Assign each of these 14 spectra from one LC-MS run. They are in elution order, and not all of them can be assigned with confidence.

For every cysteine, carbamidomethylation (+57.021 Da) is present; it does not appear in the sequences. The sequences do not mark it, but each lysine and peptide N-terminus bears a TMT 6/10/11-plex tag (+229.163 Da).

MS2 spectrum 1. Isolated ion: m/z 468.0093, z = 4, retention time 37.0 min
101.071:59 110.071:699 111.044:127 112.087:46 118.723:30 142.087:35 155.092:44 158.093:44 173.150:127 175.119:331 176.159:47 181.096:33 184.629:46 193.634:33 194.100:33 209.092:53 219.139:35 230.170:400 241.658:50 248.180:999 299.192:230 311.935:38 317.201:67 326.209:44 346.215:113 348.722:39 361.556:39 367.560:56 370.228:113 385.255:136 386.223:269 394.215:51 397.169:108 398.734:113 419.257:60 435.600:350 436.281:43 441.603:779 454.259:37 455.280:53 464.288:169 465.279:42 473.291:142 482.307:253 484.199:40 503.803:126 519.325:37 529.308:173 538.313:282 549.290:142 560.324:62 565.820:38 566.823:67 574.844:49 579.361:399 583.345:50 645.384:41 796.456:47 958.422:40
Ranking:
* SS[+79.9663]PSKHQPPPIR [0.60]
* S[+79.9663]SPSKHQPPPIR [0.35]
Localization is not certain.
Precursor neutral mass: 1868.008 Da
Assigned peaks (best match):
mz,ion
101.071,imm Q
110.071,imm H
112.087,imm R-NH3
158.093,y1-NH3
175.119,y1
230.170,tag ion
241.658,y4^2
317.201,b1
385.255,y3
386.223,b2-H3PO4
464.288,b5-H3PO4^2
465.279,y4-NH3
482.307,y4
484.199,b2
579.361,y5

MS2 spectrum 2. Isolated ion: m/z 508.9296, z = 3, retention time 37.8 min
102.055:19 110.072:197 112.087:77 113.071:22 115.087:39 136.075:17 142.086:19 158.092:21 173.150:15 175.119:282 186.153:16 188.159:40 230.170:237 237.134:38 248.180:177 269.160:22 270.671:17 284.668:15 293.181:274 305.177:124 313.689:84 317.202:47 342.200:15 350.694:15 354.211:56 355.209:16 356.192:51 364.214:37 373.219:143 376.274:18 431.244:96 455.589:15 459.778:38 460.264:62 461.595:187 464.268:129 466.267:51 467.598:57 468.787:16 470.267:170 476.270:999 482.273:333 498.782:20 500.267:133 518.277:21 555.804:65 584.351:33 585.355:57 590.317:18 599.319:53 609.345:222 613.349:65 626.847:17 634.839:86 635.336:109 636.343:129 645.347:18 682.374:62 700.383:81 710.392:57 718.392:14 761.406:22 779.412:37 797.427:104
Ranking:
* SNS[+79.9663]LSTPRPTR [0.95]
Precursor mass error: +0.6 ppm | Matched intensity: 54% | Cleavages seen: 7 of 10 | Precursor neutral mass: 1523.767 Da | Residues whose order the peaks leave open: L4-S5, P7-R8, P9-T10
Assigned peaks:
mz,ion
112.087,imm R-NH3
158.092,y1-NH3
175.119,y1
230.170,tag ion
305.177,y5-NH3^2
313.689,y5^2
317.202,b1
355.209,y3-H2O
356.192,y3-NH3
364.214,y6^2
373.219,y3
431.244,b2
464.268,y8^2
476.270,precursor-H3PO4^3
498.782,y9-H3PO4^2
500.267,b3-H3PO4
555.804,y10-H3PO4^2
609.345,y5-NH3
613.349,b4-H3PO4
626.847,b10-H3PO4^2
700.383,b5-H3PO4
710.392,y6-NH3
797.427,y7-NH3

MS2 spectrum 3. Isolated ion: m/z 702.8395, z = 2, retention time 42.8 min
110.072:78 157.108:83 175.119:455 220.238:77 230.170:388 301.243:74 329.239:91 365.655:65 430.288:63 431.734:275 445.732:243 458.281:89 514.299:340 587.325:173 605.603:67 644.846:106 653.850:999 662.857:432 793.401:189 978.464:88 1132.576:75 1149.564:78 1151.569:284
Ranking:
* VEEHS[+79.9663]PLER [0.99]
Precursor mass error: -0.3 ppm | Matched intensity: 71% | Cleavages seen: 5 of 8 | Precursor neutral mass: 1403.664 Da | Residues whose order the peaks leave open: H4-S5, P6-E8
Assigned peaks:
mz,ion
110.072,imm H
157.108,y1-H2O
175.119,y1
230.170,tag ion
301.243,a1
329.239,b1
430.288,a2
445.732,b6-H3PO4^2
458.281,b2
514.299,y4
587.325,b3
653.850,precursor-H3PO4^2
793.401,b5-H3PO4
978.464,y8-H3PO4
1132.576,b8-H3PO4

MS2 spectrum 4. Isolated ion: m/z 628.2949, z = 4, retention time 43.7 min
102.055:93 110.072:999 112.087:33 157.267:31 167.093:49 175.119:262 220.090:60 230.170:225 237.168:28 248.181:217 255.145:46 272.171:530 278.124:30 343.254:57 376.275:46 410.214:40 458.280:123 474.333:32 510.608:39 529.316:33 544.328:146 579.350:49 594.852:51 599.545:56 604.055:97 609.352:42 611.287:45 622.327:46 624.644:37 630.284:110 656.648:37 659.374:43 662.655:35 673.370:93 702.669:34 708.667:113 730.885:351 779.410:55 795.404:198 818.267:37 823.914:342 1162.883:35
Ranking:
* IDASKNEEDEGHSNSS[+79.9663]PR [0.85]
* IDASKNEEDEGHS[+79.9663]NSSPR [0.05]
* IDASKNEEDEGHSNS[+79.9663]SPR [0.05]
Localization is not certain.
Precursor mass error: +0.7 ppm | Matched intensity: 71% | Cleavages seen: 11 of 17 | Precursor neutral mass: 2509.150 Da | Residues whose order the peaks leave open: S4-N6, H12-S15
Assigned peaks (best match):
mz,ion
102.055,imm E
110.072,imm H
112.087,imm R-NH3
175.119,y1
220.090,y3^2
230.170,tag ion
255.145,y2-NH3
272.171,y2
343.254,b1
458.280,b2
529.316,b3
544.328,b6^2
673.370,b8^2
730.885,b9^2
795.404,b10^2
823.914,b11^2

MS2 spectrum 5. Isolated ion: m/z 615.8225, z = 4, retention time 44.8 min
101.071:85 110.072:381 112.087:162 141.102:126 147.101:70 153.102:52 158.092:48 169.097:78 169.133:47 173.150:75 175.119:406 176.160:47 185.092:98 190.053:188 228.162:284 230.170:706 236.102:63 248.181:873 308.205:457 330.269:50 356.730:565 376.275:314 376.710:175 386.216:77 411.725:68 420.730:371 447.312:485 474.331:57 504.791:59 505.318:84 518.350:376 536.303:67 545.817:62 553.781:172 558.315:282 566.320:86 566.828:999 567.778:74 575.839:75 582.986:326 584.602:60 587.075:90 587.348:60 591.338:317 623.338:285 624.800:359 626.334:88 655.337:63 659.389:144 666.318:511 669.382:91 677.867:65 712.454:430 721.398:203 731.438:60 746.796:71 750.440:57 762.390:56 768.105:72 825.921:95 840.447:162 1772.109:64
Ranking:
* NSRPSS[+79.9663]PVNTPSSQPPAAK [0.90]
* NSRPS[+79.9663]SPVNTPSSQPPAAK [0.05]
Localization is not certain.
Precursor mass error: +1.4 ppm | Matched intensity: 43% | Cleavages seen: 9 of 18 | Precursor neutral mass: 2459.261 Da | Residues whose order the peaks leave open: N1-R3, P4-S5, S6-V8, T10-Q14
Assigned peaks (best match):
mz,ion
101.071,imm Q
112.087,imm R-NH3
230.170,tag ion
308.205,y4^2
356.730,y5^2
376.275,y1
386.216,b5^2
420.730,b6-H3PO4^2
447.312,y2
518.350,y3
567.778,b8^2
587.348,b3
624.800,b9^2
626.334,b10-H3PO4^2
666.318,b10-H2O^2
712.454,y5
825.921,b14-H3PO4^2
840.447,b6-H3PO4

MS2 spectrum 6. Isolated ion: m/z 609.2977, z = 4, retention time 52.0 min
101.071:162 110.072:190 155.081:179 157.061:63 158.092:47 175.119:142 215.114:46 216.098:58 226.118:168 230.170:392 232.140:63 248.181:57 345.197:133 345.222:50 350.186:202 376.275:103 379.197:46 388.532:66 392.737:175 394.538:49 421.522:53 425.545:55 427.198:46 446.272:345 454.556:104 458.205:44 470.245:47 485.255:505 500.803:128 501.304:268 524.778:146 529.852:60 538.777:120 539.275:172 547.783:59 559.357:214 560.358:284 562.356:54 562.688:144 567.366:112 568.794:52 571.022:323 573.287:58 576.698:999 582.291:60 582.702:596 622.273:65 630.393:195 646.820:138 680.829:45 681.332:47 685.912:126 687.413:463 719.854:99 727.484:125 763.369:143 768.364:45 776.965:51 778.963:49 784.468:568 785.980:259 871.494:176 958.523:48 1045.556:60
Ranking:
* DAS[+79.9663]PGRGSHSQSSSPGALTLGR [0.98]
Precursor mass error: +0.7 ppm | Matched intensity: 44% | Cleavages seen: 12 of 21 | Precursor neutral mass: 2433.162 Da | Residues whose order the peaks leave open: A2-Q11
Assigned peaks:
mz,ion
101.071,imm Q
110.072,imm H
158.092,y1-NH3
175.119,y1
215.114,y2-NH3
226.118,int. PGA
230.170,tag ion
232.140,y2
345.197,b1
345.222,y3
392.737,y8^2
446.272,y4
470.245,b8-H3PO4^2
485.255,b3-H3PO4
538.777,b9-H3PO4^2
559.357,y5
582.291,b10-H3PO4^2
622.273,b10-H2O^2
630.393,y6
687.413,y7
784.468,y8
871.494,y9
958.523,y10
1045.556,y11

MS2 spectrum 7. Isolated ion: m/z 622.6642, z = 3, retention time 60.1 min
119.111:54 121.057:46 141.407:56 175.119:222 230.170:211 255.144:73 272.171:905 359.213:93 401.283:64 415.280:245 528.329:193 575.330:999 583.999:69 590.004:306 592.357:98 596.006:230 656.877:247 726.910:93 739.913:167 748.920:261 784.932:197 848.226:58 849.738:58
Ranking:
* ELKPEQETT[+79.9663]PR [0.90]
* ELKPEQET[+79.9663]TPR [0.05]
Localization is not certain.
Precursor mass error: +0.3 ppm | Matched intensity: 58% | Cleavages seen: 7 of 10 | Precursor neutral mass: 1864.971 Da | Residues whose order the peaks leave open: L2-K3, P4-E5, T8-T9
Assigned peaks (best match):
mz,ion
175.119,y1
230.170,tag ion
255.144,y2-NH3
272.171,y2
359.213,b1
415.280,b3^2
528.329,b5^2
590.004,precursor-H3PO4^3
592.357,b6^2
656.877,b7^2
748.920,b9-H3PO4^2

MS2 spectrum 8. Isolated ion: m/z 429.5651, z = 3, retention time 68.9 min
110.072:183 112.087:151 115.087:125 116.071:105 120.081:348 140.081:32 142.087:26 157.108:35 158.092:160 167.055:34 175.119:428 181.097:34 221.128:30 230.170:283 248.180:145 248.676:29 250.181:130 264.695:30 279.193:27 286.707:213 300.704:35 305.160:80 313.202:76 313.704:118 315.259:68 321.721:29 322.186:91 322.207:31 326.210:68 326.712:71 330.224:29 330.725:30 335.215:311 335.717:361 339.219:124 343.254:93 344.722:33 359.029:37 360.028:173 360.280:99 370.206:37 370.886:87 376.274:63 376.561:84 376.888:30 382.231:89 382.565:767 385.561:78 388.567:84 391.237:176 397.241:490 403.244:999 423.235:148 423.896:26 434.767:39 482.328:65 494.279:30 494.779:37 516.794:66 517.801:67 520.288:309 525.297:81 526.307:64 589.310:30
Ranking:
* IRTS[+79.9663]PTFR [0.95]
Precursor mass error: -0.9 ppm | Matched intensity: 33% | Cleavages seen: 7 of 7 | Precursor neutral mass: 1285.673 Da | Residues whose order the peaks leave open: none
Assigned peaks:
mz,ion
112.087,imm R-NH3
120.081,imm F
157.108,y1-H2O
158.092,y1-NH3
175.119,y1
230.170,tag ion
250.181,b2^2
300.704,b3^2
305.160,y2-NH3
315.259,a1
322.186,y2
335.215,b4-H3PO4^2
343.254,b1
423.235,y3
482.328,b2-NH3
520.288,y4
589.310,y5-H3PO4

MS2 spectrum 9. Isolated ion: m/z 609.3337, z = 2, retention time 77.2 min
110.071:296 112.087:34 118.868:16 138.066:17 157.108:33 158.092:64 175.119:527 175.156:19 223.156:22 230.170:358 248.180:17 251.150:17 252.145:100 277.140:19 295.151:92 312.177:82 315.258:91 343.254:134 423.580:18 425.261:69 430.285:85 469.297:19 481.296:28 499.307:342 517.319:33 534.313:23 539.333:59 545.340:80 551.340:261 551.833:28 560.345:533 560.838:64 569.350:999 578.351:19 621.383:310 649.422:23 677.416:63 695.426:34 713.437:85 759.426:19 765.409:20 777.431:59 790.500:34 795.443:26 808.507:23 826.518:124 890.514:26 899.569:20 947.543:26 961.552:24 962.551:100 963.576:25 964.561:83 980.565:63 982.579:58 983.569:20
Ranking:
* LSS[+79.9663]PVLHR [0.99]
Precursor mass error: -0.3 ppm | Matched intensity: 55% | Cleavages seen: 6 of 7 | Precursor neutral mass: 1216.653 Da | Residues whose order the peaks leave open: P4-V5
Assigned peaks:
mz,ion
110.071,imm H
112.087,imm R-NH3
157.108,y1-H2O
158.092,y1-NH3
175.119,y1
223.156,int. LH-CO
230.170,tag ion
251.150,int. LH
295.151,y2-NH3
312.177,y2
315.258,a1
343.254,b1
425.261,y3
430.285,b2
499.307,b3-H3PO4
560.345,precursor-H3PO4^2
621.383,y5
695.426,b5-H3PO4
777.431,y7-H3PO4
808.507,b6-H3PO4

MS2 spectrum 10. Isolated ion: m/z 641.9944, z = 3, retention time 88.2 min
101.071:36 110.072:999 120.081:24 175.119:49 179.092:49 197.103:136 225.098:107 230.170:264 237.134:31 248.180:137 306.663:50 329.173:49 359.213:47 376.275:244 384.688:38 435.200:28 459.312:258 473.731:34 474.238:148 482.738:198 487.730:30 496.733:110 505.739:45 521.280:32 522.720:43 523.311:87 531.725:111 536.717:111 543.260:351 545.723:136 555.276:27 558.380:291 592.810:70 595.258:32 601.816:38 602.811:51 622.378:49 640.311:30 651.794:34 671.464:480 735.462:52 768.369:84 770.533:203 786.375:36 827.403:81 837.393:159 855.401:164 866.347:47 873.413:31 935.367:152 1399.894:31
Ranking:
* EDS[+79.9663]PQSHVLVM[+15.9949]K [0.99]
Precursor mass error: +1.8 ppm | Matched intensity: 77% | Cleavages seen: 8 of 11 | Precursor neutral mass: 1922.961 Da | Residues whose order the peaks leave open: S3-Q5, S6-H7
Assigned peaks:
mz,ion
101.071,imm Q
110.072,imm H
197.103,int. SH-CO
225.098,int. SH
230.170,tag ion
237.134,int. HV
359.213,b1
376.275,y1
459.312,y2-CH4SO
474.238,b2
496.733,b7-H3PO4^2
523.311,y2
536.717,b7-H2O^2
543.260,b3-H3PO4
545.723,b7^2
558.380,y3-CH4SO
595.258,b8^2
602.811,b9-H3PO4^2
622.378,y3
640.311,b4-H3PO4
651.794,b9^2
671.464,y4-CH4SO
735.462,y4
768.369,b5-H3PO4
770.533,y5-CH4SO
855.401,b6-H3PO4
866.347,b5
935.367,b6-H2O

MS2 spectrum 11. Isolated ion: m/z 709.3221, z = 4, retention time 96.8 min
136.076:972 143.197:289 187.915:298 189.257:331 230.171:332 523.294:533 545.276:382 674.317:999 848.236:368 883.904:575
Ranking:
* EGEEPTVY[+79.9663]SDDEEPKDETAR [0.35]
* EGEEPT[+79.9663]VYSDDEEPKDETAR [0.10]
* EGEEPTVYS[+79.9663]DDEEPKDETAR [0.10]
Localization is not certain.
Precursor neutral mass: 2833.259 Da
Assigned peaks (best match):
mz,ion
136.076,imm Y
230.171,tag ion
523.294,y7^2
545.276,b3
674.317,b4

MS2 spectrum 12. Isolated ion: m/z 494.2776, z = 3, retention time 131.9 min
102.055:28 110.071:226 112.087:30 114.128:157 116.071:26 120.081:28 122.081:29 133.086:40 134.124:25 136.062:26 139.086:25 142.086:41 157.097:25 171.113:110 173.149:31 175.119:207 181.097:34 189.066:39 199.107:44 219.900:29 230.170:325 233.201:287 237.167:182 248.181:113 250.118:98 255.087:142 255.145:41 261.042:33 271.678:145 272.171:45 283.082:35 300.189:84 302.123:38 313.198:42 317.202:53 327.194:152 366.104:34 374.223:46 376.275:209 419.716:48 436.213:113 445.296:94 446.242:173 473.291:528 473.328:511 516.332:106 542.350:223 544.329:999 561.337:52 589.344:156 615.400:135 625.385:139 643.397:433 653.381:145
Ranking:
* SGVAVPTS[+79.9663]PK [0.98]
Precursor mass error: +0.4 ppm | Matched intensity: 62% | Cleavages seen: 7 of 9 | Precursor neutral mass: 1479.811 Da | Residues whose order the peaks leave open: P6-S8
Assigned peaks:
mz,ion
157.097,int. GV
171.113,int. VA
181.097,int. PT-H2O
199.107,int. PT
230.170,tag ion
237.167,y2^2
271.678,y3-H3PO4^2
317.202,b1
366.104,int. PTS[+79.9663]
374.223,b2
376.275,y1
419.716,y5^2
445.296,a3
473.291,b3
473.328,y2
516.332,a4
542.350,y3-H3PO4
544.329,b4
615.400,a5
625.385,b5-H2O
643.397,b5

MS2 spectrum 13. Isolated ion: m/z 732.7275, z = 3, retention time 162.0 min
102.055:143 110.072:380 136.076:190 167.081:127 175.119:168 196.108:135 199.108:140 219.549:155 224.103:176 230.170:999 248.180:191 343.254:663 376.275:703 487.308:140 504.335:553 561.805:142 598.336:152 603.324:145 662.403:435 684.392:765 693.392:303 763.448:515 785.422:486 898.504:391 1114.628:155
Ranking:
* IPESELGS[+79.9663]PTLTSAQK [0.85]
* IPESELGSPT[+79.9663]LTSAQK [0.05]
Localization is not certain.
Precursor mass error: +5.2 ppm | Matched intensity: 62% | Cleavages seen: 7 of 15 | Precursor neutral mass: 2195.161 Da | Residues whose order the peaks leave open: P2-E5, G7-L11, S13-A14
Assigned peaks (best match):
mz,ion
102.055,imm E
199.108,int. PT
230.170,tag ion
343.254,b1
376.275,y1
487.308,y2-NH3
504.335,y2
662.403,y4
763.448,y5
785.422,b5
898.504,b6

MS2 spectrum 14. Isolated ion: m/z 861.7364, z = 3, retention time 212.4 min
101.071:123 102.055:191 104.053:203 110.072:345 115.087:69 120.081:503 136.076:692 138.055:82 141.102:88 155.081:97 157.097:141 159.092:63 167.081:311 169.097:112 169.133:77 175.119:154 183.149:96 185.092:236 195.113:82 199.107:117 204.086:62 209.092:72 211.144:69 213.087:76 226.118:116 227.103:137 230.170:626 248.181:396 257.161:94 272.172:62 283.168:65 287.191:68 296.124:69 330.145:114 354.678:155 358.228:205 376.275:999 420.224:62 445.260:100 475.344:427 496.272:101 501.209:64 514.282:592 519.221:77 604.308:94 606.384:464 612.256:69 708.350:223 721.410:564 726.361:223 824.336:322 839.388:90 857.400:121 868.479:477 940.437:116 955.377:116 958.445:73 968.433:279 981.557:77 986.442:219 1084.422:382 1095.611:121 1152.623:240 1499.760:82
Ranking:
* GASS[+79.9663]PDMEPSYGGGLFDMVK [0.98]
Precursor mass error: +1.3 ppm | Matched intensity: 71% | Cleavages seen: 15 of 19 | Precursor neutral mass: 2582.187 Da | Residues whose order the peaks leave open: P5-D6, P9-Y11
Assigned peaks:
mz,ion
102.055,imm E
104.053,imm M
120.081,imm F
136.076,imm Y
157.097,int. PS-CO
167.081,int. PS-H2O
185.092,int. PS
199.107,int. EP-CO
209.092,int. EP-H2O
213.087,int. PD
227.103,int. EP
230.170,tag ion
287.191,b1
358.228,b2
376.275,y1
445.260,b3
475.344,y2
514.282,b4-H3PO4
519.221,int. PSYGGG
606.384,y3
612.256,b4
721.410,y4
726.361,b6-H3PO4
824.336,b6
857.400,b7-H3PO4
868.479,y5
955.377,b7
981.557,y6
986.442,b8-H3PO4
1084.422,b8
1095.611,y8
1152.623,y9

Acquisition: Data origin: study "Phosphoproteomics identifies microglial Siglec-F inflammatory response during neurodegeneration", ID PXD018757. The sample under study is from Mus musculus. Sample conditions: method: TMT labelled, phosphopeptide enrichment, LC-MS/MS. The digest was prepared with trypsin. Fragmentation | HCD.